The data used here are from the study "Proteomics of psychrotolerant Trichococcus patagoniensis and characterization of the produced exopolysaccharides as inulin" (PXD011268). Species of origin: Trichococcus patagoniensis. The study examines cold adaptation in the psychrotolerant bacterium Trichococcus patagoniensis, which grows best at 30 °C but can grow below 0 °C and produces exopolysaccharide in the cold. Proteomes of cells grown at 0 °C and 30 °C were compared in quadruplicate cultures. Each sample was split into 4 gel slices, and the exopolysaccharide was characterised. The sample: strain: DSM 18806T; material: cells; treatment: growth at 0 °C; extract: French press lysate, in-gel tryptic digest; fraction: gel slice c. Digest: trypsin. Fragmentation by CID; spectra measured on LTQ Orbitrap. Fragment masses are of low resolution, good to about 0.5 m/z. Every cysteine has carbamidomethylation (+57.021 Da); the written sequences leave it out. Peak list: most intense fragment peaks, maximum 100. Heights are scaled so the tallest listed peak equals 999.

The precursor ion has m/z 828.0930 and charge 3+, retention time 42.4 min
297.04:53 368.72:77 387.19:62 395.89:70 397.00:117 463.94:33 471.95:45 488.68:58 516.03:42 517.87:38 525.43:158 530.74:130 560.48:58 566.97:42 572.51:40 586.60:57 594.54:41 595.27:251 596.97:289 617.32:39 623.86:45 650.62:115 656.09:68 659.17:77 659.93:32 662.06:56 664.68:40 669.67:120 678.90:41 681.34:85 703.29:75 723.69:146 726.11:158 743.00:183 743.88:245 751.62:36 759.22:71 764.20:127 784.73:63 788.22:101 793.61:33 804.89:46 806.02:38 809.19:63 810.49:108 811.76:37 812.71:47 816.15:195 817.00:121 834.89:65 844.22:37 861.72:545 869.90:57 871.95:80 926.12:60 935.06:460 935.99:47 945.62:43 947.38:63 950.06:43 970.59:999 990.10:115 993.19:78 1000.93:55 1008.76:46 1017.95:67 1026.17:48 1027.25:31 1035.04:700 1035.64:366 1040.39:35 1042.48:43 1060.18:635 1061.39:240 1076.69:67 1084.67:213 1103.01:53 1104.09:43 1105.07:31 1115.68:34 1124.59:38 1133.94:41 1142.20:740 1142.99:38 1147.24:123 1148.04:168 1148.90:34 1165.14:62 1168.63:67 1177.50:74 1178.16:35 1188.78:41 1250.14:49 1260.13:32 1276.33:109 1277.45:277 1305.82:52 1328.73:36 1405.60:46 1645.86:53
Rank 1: QADVEAFFQEEKPEYVIVAAAK
Match confidence: 0.99
PTMs: none | Calculated mass: 2481.2428 Da | Error: +5.8 ppm | Explained intensity: 41% | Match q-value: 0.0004 | From protein: GDP-L-fucose synthase (fcl, A0A2T5IQ35) | Protein positions: 45-66 | Observed mass: 2481.257 Da
Identified fragments: 572.51 -> y6, 530.74 -> y10++, 1188.78 -> y11, 595.27 -> y11++, 788.22 -> y14++, 861.72 -> y15++, 935.06 -> y16++, 970.59 -> y17++, 1035.04 -> y18++, 1084.67 -> y19++, 1142.20 -> y20++, 945.62 -> y9-H2O, 650.62 -> y12-H2O++, 816.15 -> b14-H2O++, 397.00 -> y11+++ or b4-NH3, 723.69 -> y19+++ or y13++